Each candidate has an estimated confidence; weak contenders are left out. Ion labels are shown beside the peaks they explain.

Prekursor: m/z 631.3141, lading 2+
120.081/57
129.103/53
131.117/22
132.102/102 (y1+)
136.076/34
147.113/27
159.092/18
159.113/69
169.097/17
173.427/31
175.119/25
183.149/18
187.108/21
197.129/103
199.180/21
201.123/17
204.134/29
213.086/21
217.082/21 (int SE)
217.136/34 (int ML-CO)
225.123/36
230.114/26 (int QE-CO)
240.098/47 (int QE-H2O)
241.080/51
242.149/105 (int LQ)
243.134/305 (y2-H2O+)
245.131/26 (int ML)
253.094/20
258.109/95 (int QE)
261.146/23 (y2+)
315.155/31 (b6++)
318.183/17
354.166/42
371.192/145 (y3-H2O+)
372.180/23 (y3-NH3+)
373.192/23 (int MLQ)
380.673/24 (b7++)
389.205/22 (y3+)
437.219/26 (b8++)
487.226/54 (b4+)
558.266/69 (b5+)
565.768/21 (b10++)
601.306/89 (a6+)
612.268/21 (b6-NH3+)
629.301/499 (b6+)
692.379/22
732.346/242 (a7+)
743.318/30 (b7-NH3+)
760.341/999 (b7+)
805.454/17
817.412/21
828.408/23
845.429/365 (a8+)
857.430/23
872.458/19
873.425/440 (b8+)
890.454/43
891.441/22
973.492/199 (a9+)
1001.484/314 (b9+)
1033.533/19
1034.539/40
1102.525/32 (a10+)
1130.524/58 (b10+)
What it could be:
- RNSEAAMLQEL | 99%
Modified residues: none; Molecular formula: C51H88N16O19S; Calculated monoisotopic mass: 1260.6132 Da; Precursor error: +0.3 ppm; Protein: Protein arginine N-methyltransferase 5 (PRMT5, O14744); Protein's organism: Homo sapiens; Peptide ends: one end was not made by the enzyme

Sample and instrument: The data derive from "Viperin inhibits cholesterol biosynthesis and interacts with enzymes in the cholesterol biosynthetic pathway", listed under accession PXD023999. The biological source of the sample is Homo sapiens. Experimental condition: strain: HEK293T; material: cells; genotype: 3x-FLAG-viperin overexpression; treatment: anti-FLAG pull-down; extract: anti-FLAG immunoprecipitation. The sample was digested using trypsin. Mass spectrometer Orbitrap Fusion, fragmentation HCD.